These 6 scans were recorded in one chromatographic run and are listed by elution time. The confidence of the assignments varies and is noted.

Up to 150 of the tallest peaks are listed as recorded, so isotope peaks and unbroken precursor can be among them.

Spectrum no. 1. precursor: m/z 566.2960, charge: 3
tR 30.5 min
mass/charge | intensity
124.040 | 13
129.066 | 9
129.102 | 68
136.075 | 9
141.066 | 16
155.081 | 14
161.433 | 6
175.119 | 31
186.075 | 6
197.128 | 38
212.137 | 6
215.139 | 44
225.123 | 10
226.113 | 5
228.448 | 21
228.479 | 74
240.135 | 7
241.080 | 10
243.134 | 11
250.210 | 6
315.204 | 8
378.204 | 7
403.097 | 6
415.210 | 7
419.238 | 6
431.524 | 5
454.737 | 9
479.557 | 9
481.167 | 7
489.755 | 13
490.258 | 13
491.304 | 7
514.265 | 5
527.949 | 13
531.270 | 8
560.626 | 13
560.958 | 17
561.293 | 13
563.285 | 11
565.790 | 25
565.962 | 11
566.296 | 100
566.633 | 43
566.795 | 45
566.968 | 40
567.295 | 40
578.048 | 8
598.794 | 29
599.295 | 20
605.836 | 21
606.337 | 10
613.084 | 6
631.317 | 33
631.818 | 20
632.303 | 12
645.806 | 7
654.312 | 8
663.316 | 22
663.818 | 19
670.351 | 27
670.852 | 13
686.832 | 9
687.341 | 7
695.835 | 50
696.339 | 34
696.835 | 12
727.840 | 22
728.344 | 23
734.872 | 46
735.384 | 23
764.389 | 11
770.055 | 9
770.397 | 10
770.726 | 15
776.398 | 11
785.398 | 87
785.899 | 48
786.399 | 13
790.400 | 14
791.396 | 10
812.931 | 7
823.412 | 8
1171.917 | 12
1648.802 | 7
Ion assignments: none
Proposed sequence: no confident match

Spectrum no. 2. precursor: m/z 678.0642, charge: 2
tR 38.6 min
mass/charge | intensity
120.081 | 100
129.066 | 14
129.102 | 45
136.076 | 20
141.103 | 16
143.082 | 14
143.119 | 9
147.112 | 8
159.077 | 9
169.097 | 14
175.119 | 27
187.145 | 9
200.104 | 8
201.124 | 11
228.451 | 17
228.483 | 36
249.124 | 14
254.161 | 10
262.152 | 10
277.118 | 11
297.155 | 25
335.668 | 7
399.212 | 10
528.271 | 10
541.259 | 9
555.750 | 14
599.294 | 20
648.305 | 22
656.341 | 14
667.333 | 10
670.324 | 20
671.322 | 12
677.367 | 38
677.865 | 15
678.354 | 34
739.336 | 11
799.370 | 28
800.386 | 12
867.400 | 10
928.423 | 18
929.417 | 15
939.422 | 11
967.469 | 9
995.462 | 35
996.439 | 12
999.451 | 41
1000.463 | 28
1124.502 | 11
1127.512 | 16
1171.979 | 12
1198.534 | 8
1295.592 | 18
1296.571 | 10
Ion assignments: none
Proposed sequence: unknown
Some peaks fit a peptide that may have been co-isolated: AAFEPRPGEDSAGQPAQAEEAAEHSR, 4+, precursor 677.81. Ions: b2 at 143.082; y1 at 175.119; y2 at 262.152; y3 at 399.212; y6 at 670.324; y7 at 799.370; y9 at 999.451; y10 at 1127.512; y12 at 1295.592

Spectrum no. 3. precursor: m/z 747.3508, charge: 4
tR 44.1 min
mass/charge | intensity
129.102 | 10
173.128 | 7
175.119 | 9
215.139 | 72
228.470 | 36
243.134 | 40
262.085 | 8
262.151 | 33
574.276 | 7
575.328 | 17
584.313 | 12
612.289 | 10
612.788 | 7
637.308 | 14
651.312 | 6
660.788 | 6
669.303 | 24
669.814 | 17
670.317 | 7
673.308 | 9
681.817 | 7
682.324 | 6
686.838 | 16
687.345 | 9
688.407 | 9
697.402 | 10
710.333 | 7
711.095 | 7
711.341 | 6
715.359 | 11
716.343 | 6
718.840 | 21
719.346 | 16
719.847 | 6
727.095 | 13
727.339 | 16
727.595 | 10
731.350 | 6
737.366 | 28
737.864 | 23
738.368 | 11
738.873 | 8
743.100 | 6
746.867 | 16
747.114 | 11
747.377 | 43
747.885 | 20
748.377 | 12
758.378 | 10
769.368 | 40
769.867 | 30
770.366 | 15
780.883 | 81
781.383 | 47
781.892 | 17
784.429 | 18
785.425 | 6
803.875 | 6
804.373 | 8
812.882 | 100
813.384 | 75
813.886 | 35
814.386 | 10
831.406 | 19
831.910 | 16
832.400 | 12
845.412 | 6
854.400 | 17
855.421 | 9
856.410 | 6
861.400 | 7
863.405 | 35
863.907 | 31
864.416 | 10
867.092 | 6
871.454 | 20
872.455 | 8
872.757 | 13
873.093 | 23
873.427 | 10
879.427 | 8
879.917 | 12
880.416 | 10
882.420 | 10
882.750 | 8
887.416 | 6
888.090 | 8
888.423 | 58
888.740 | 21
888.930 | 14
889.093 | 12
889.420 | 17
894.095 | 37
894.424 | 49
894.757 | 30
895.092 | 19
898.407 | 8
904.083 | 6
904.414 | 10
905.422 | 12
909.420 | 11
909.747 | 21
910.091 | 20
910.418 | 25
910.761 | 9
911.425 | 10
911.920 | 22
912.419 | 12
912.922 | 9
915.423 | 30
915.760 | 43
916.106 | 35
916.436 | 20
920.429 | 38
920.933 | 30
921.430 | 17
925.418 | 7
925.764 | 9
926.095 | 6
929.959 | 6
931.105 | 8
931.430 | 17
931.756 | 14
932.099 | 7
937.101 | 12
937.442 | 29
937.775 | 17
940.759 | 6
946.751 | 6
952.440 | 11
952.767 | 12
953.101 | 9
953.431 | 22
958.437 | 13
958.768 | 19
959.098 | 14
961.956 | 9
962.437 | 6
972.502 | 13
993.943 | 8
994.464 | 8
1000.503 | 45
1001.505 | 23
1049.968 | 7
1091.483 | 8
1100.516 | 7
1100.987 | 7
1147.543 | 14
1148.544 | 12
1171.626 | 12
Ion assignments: y1 +R at 175.119; y2 +S at 262.151; y5 +LM(+15.99)E at 651.312; y10++ at 612.289; y11++ +N at 669.303; y12++ +V at 718.840; y13++ +T at 769.368; y14++ +S at 812.882; y15++ +T at 863.405; y16++ +N at 920.429; y17++ +M(+15.99) at 993.943; y24+++ at 915.423; y25+++ +E at 958.437; b2 +LE at 243.134; b5 +NAR at 584.313; b6 +L at 697.402; b7 +S at 784.429; b8 +S at 871.454; b9 +E at 1000.503; b10 +M(+15.99) at 1147.543; b10++ at 574.276; b12++ +NT at 681.817; b16++ at 882.420; y8-CH4SO at 1001.505; y11-CH4SO++ at 637.308; y11-NH3++ at 660.788; y12-NH3++ at 710.333; y13-CH4SO++ at 737.366; y14-CH4SO++ at 780.883; y14-H2O++ at 803.875; y14-NH3++ at 804.373; y15-CH4SO++ at 831.406; y15-H2O++ at 854.400; y16-CH4SO++ at 888.423; y16-NH3++ at 911.920; y18-NH3++ at 1049.968; b12-NH3++ at 673.308; b18-H2O++ at 952.440; a2 at 215.139; prec-CH4SO++++ at 731.350; prec-NH3++++ at 743.100; internal-M(+15.99)N at 262.085; y10++ 13C at 612.788; b12++ 13C at 682.324; y12++ 13C at 719.346; y12++ 13C2 at 719.847; y13-CH4SO++ 13C at 737.864; y13-CH4SO++ 13C2 at 738.368; y13-CH4SO++ 13C3 at 738.873; y13++ 13C at 769.867; y13++ 13C2 at 770.366; y14-CH4SO++ 13C at 781.383; y14-CH4SO++ 13C2 at 781.892; y14++ 13C at 813.384; y14++ 13C2 at 813.886; y14++ 13C3 at 814.386; y15-CH4SO++ 13C at 831.910; y15++ 13C at 863.907; y15++ 13C2 at 864.416; b8 13C at 872.455; y16-CH4SO++ 13C at 888.930; y16-NH3++ 13C at 912.419; y16-NH3++ 13C2 at 912.922; y24+++ 13C at 915.760; y16++ 13C at 920.933; y16++ 13C2 at 921.430; y25+++ 13C at 958.768; y25+++ 13C2 at 959.098; b10 13C at 1148.544
Proposed sequence: LENARLSSEM(+15.99)NTSTVNSAREELM(+15.99)ESR - confident
Monoisotopic mass: 2985.3768 Da; Matched intensity: 58%; Taxon: Homo sapiens

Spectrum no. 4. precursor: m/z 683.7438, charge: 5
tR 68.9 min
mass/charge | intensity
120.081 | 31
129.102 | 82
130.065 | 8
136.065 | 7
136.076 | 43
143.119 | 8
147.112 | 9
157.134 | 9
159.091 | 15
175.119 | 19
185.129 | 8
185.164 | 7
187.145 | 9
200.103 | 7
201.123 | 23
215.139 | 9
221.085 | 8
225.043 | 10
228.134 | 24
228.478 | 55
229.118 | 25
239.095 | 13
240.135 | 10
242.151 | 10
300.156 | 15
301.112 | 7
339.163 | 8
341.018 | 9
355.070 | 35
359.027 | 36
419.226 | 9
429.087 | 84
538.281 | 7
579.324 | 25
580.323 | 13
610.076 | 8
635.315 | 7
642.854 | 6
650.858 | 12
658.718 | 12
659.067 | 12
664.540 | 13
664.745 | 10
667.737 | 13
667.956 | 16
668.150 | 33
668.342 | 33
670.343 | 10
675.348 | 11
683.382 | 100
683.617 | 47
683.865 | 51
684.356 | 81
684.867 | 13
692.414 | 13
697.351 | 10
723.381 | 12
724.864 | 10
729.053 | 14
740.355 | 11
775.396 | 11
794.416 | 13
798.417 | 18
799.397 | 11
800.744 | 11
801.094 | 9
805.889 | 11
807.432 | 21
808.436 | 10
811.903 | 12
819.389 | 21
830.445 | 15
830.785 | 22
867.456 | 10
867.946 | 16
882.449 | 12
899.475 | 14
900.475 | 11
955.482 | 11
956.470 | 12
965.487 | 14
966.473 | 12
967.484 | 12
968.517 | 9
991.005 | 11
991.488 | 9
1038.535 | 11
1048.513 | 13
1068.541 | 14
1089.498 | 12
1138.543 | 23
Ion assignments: none
Proposed sequence: unidentified

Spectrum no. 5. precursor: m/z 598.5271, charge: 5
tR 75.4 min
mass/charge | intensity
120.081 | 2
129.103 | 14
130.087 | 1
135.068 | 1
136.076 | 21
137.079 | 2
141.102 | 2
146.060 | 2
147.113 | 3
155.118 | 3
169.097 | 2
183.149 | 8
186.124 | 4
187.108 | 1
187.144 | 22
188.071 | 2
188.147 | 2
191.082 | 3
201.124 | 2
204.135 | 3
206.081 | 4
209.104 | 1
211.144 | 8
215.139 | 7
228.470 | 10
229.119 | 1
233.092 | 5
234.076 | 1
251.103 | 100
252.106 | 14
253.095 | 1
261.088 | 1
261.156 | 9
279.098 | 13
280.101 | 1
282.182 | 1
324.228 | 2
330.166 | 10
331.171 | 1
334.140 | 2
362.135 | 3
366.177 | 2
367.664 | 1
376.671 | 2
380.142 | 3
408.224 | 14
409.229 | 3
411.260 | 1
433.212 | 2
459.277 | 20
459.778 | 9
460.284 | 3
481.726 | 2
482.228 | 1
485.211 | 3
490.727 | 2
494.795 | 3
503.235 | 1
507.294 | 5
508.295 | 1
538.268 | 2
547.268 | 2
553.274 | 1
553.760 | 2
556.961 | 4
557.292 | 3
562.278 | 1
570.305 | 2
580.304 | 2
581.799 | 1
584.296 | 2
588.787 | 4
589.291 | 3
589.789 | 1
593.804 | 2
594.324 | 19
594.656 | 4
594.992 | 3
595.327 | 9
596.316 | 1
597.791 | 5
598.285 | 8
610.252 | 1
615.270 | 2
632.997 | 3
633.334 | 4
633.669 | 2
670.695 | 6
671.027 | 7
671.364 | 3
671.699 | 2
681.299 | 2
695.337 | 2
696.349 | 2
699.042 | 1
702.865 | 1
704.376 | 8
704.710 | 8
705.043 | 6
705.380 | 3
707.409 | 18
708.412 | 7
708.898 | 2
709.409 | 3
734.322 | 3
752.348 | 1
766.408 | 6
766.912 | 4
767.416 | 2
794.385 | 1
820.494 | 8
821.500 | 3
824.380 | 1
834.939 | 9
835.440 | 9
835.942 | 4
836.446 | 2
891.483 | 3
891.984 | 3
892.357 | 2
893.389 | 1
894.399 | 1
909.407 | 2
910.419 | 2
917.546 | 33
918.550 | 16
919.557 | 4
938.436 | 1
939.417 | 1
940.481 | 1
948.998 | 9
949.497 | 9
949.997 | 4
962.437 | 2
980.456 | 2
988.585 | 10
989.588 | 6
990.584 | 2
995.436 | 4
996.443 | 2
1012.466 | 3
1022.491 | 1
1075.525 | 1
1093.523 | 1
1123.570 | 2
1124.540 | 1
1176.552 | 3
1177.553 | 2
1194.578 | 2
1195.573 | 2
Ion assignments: none
Proposed sequence: not identified

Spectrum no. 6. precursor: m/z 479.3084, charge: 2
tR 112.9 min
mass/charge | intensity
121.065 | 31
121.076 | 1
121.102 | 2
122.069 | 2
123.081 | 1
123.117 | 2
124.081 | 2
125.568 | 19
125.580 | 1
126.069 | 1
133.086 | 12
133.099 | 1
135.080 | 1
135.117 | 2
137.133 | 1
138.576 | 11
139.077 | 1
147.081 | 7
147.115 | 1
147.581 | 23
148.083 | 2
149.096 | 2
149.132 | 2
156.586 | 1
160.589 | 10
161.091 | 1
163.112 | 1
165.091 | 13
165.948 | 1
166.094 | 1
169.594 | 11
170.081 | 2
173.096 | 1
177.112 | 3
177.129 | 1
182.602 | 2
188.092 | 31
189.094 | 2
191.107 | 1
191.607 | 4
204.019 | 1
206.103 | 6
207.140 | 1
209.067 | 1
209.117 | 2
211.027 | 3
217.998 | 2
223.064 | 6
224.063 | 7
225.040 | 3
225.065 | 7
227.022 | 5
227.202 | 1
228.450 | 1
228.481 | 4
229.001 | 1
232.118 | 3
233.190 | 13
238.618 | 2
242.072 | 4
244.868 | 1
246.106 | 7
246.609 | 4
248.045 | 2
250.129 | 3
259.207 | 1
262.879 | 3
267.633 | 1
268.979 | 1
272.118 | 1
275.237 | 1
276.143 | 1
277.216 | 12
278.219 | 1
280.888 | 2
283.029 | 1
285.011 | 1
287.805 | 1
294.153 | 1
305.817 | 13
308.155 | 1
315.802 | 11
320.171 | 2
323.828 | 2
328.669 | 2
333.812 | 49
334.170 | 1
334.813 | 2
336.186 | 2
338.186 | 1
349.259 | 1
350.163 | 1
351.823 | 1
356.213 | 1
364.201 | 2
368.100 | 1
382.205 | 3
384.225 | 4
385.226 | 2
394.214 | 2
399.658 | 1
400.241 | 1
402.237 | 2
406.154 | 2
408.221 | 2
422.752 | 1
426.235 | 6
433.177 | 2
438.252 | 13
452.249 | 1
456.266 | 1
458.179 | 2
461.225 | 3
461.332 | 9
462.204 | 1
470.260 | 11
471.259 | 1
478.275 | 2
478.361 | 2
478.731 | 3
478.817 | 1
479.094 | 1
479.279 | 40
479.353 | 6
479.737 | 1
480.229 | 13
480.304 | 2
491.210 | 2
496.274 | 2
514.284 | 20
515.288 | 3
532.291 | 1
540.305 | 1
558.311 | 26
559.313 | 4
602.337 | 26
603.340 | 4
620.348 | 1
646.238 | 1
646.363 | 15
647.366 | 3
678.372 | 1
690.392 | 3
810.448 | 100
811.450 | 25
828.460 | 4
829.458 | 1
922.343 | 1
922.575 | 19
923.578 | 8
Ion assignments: none
Proposed sequence: no peptide assigned

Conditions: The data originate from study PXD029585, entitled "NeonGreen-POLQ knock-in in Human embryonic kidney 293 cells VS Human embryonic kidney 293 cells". The sample was prepared from Homo sapiens. Protease for the digest: trypsin. The instrument was Orbitrap Exploris 480, and the fragmentation method was HCD.